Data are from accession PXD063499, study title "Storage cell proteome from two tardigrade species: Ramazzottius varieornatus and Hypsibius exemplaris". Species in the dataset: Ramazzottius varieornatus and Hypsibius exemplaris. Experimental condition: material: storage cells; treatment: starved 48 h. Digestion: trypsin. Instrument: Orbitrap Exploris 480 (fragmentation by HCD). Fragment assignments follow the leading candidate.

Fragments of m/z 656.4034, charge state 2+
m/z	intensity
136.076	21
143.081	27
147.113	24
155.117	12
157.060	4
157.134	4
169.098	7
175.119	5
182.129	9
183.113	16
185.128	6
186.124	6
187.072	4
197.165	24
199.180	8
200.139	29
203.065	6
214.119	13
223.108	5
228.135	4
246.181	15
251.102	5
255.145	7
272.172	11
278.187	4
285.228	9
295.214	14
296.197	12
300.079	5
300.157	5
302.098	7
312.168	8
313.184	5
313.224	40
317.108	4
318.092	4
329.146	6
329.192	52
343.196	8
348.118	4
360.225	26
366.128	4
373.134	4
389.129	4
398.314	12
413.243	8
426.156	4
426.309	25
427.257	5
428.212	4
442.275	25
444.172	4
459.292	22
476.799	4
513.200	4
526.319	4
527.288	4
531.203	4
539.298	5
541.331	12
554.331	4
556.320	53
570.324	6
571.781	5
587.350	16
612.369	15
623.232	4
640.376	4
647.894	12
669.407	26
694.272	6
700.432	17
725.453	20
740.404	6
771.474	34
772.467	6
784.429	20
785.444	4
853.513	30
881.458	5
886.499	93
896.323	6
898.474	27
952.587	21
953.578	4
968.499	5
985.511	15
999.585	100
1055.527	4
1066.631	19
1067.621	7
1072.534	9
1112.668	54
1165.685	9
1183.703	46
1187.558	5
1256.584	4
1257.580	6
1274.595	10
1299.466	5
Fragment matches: y1 +K = 147.113; y2 +V = 246.181; y3 +N = 360.225; y4 +V = 459.292; y5 +Q = 587.350; y6 +L = 700.432; y7 +A = 771.474; y8 +D = 886.499; y9 +I = 999.585; y10 +I = 1112.668; y11 +A = 1183.703; b2 +KA = 200.139; b3 +I = 313.224; b4 +I = 426.309; b5 +D = 541.331; b6 +A = 612.369; b7 +L = 725.453; b8 +Q = 853.513; b8++ = 427.257; b9 +V = 952.587; b9++ = 476.799; b10 +N = 1066.631; b11 +V = 1165.685; y3-NH3 = 343.196; y5-NH3 = 570.324; b2-H2O = 182.129; b2-NH3 = 183.113; b3-H2O = 295.214; b3-NH3 = 296.197; a3 = 285.228; a4 = 398.314; parent-NH3++ = 647.894; int(AI-CO) = 157.134; int(AI) = 185.128; int(DA) = 187.072; int(QV) = 228.135; int(IDA) = 300.157; int(DALQ) = 428.212
Candidates, best first:
  KAIIDALQVNVK	99%
Modified residues: none | Elemental formula: C59H106N16O17 | Calculated mass: 1310.7922 Da | Cleavages seen: 11 of 11 | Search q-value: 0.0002 | Taxon: Ramazzottius varieornatus | Order not fixed by the main ion series: none
Further peaks fit a co-eluting peptide: AAADDSYSDSSNDLNIGPR (3+), giving b2 = 143.081; y1 = 175.119; b3 = 214.119; y2 = 272.172; b4 = 329.146; y3 = 329.192; y4 = 442.275; b5 = 444.172; b6 = 531.203; y5 = 556.320; y6 = 669.407; b7 = 694.272; y7 = 784.429; b9 = 896.323; y8 = 898.474; y9 = 985.511; y10 = 1072.534; y11 = 1187.558; y12 = 1274.595; b13 = 1299.466